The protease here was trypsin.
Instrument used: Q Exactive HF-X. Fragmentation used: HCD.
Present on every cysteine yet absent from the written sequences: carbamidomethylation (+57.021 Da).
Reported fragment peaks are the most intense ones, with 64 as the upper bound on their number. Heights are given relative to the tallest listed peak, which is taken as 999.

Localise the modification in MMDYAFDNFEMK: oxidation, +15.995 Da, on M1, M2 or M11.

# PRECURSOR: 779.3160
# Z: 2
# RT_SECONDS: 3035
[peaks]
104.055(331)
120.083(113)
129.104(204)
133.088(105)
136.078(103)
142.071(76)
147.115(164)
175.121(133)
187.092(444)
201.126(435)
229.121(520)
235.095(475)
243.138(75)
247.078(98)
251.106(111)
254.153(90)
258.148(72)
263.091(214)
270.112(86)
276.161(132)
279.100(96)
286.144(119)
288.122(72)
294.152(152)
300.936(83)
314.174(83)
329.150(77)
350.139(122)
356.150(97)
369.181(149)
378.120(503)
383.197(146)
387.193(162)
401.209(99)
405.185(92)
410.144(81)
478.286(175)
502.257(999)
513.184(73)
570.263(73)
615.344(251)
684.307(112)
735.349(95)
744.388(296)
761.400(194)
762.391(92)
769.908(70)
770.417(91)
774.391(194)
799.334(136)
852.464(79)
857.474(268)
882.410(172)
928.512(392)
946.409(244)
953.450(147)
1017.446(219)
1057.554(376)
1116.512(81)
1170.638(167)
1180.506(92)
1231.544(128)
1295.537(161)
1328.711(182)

It sits on M11: MMDYAFDNFEM[Oxidation]K. The fragment evidence, b3 at 378.120, y7 at 946.409 and y8 at 1017.446, agrees with M11 but not with M2. Fits M11, not M1: b3 at 378.120, y7 at 946.409 and y8 at 1017.446.

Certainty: 99%
Ions assigned: 378.120 is b3 | 235.095 is a2 | 104.055 is imm M | 946.409 is y7 | 1017.446 is y8 | 263.091 is b2 | 129.104 is y1-H2O | 882.410 is y7-CH4SO | 147.115 is y1 | 1295.537 is y10 | 294.152 is y2 | 953.450 is y8-CH4SO | 799.334 is y6 | 1231.544 is y10-CH4SO | 350.139 is internal DYA | 120.083 is imm F | 684.307 is y5 | 136.078 is imm Y | 1180.506 is y9 | 405.185 is y3-H2O | 410.144 is internal MDY | 1116.512 is y9-CH4SO | 570.263 is y4